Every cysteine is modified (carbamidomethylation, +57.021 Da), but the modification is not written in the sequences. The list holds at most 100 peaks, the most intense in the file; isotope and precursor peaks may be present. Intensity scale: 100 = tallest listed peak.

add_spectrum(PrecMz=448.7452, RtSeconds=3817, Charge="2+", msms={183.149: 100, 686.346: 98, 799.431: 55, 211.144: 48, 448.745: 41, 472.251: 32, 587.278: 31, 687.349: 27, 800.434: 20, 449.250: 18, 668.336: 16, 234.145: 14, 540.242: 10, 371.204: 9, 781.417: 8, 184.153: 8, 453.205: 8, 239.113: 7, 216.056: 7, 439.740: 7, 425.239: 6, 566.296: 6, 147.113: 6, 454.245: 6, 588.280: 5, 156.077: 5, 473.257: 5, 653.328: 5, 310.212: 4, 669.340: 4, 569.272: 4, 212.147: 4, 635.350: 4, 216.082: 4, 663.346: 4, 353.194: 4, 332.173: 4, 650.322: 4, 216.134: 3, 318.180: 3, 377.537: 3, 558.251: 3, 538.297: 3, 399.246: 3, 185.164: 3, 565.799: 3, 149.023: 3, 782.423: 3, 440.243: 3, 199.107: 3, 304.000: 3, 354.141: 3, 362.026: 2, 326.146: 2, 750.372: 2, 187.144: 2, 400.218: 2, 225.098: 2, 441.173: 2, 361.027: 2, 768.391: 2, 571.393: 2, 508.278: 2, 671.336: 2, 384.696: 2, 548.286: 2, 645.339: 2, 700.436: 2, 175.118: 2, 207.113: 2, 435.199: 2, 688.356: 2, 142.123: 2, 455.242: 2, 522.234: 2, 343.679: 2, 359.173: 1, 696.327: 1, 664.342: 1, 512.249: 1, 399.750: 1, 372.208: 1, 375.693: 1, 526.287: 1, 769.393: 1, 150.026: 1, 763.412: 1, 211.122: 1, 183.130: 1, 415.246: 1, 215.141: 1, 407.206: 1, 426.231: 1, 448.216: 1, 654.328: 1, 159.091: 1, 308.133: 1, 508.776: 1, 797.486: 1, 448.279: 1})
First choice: PLEAQNPK, probability 0.80
Observed mass: 895.476 Da
Ion assignments:
183.149,a2+
686.346,y6+
799.431,y7+
211.144,b2+
448.745,precursor++
687.349,y6+ isotope
800.434,y7+ isotope
449.250,precursor++ isotope
668.336,y6-H2O+
781.417,y7-H2O+
184.153,a2+ isotope
439.740,precursor-H2O++
147.113,y1+
653.328,b6+
669.340,y6-H2O+ isotope
212.147,b2+ isotope
782.423,y7-H2O+ isotope
440.243,precursor-H2O++ isotope
750.372,b7+
400.218,y7++
688.356,y6+ 2nd isotope
343.679,y6++
654.328,b6+ isotope

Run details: The sample analysed here came from Bos taurus. Experimental condition: material: testes parenchyma. The proteins were cleaved with trypsin. The instrument was Q Exactive, and the fragmentation method was HCD.